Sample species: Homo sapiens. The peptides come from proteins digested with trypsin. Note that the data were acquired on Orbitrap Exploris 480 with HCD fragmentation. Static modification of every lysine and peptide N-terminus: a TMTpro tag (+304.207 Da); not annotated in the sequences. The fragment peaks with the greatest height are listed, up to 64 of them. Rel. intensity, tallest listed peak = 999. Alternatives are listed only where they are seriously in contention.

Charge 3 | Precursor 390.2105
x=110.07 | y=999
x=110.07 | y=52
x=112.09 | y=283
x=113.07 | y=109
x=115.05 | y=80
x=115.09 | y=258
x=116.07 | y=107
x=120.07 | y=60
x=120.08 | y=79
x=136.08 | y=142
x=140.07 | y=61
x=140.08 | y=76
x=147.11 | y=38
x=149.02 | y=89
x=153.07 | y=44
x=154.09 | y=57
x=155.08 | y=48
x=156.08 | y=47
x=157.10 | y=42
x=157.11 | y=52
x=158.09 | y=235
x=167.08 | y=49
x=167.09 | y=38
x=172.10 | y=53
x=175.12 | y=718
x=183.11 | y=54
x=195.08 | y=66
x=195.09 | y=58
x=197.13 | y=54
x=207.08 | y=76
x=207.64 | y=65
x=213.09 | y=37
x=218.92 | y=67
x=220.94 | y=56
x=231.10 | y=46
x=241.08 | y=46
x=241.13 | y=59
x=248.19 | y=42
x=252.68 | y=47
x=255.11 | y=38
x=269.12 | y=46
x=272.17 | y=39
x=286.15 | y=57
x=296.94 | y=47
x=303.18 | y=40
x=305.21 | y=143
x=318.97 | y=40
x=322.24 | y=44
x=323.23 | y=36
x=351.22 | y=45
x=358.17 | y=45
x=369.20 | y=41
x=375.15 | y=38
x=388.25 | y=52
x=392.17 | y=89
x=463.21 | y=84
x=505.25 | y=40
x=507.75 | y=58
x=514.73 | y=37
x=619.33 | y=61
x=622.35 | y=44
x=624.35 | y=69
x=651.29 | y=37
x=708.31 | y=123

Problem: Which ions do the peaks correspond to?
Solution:
112.09  immonium R-NH3
157.11  y1-H2O
158.09  y1-NH3
175.12  y1
305.21  tag ion
375.15  y4-NH3
392.17  y4
463.21  y5
651.29  y7
708.31  y8

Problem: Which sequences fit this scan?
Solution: RGSTAGGCR, very high, 98%

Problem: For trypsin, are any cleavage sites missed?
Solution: 1: after R1.